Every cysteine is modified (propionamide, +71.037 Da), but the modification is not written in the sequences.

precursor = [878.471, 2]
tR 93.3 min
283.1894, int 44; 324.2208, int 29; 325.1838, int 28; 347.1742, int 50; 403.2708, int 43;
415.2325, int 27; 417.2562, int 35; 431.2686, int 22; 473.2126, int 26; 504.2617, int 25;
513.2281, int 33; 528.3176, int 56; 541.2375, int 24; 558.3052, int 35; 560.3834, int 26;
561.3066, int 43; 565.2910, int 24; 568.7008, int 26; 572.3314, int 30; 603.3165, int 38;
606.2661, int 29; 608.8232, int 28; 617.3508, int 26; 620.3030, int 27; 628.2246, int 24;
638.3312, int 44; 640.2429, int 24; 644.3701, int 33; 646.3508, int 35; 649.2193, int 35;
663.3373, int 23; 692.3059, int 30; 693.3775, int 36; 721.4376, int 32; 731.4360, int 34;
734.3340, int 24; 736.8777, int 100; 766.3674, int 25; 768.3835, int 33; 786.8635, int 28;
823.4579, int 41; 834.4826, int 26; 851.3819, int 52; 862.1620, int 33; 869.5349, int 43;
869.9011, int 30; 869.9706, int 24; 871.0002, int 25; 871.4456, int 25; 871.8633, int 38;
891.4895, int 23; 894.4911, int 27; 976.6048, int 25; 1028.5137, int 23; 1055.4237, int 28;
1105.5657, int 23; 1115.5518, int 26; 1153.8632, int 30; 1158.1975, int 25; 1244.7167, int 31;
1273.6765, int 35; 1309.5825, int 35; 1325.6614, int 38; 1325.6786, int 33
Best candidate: IGIFPISYVEFNSAAK
Match probability: 90%
Not ruled out: none in contention
PTMs: none | Theoretical neutral mass: 1754.9243 Da | Bond coverage: 7 of 15 | Source protein: E3 ubiquitin-protein ligase SH3RF1 (SH3RF1, Q7Z6J0) | Residues: 246-261
Matched peaks: {"a4": 403.2708, "b4": 431.2686, "b5": 528.3176, "y6-NH3": 620.3030, "y12(2+)": 663.3373, "y13(2+)": 736.8777, "y7": 766.3674, "p-NH3(2+)": 869.9706, "b8": 891.4895, "y9": 1028.5137, "y10": 1115.5518, "y12": 1325.6786}

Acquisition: The sample was obtained from Homo sapiens. Experimental condition: material: cerebral cortex; clinical group: chronic traumatic encephalopathy; extract: sarkosyl-insoluble fraction. Enzymatic digestion was performed using trypsin. Which instrument? timsTOF Pro.